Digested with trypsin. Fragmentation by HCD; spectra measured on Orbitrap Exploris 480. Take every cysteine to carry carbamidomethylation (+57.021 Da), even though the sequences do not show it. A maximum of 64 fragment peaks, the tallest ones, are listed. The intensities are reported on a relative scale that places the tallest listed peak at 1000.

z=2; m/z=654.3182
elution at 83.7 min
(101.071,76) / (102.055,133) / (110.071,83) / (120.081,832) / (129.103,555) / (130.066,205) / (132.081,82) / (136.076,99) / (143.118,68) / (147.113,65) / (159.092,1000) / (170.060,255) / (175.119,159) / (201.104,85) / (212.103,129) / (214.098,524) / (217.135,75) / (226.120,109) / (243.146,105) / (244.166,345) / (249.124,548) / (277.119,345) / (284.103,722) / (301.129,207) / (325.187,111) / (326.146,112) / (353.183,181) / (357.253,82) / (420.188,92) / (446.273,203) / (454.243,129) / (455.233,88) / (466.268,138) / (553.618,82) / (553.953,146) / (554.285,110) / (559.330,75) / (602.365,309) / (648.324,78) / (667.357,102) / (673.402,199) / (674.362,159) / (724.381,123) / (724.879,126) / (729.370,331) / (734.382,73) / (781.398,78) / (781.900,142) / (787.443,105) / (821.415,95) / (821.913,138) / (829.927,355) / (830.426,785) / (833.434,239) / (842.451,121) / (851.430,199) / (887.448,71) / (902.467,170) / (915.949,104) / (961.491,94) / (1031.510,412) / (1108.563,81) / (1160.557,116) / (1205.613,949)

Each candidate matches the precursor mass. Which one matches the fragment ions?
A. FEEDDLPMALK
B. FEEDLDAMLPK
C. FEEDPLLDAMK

Option B: FEEDLDAMLPK. A count of matched b and y ions gives 7 for A, 10 for B and 6 for C.

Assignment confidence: high
Marked peaks: y1 147.113, y2 244.166, y3 357.253, y5 559.330, y6 674.362, y7 787.443, y8 902.467, y9 1031.510, y10 1160.557, b2 277.119, y1-H2O 129.103, a2 249.124, E immonium 102.055, F immonium 120.081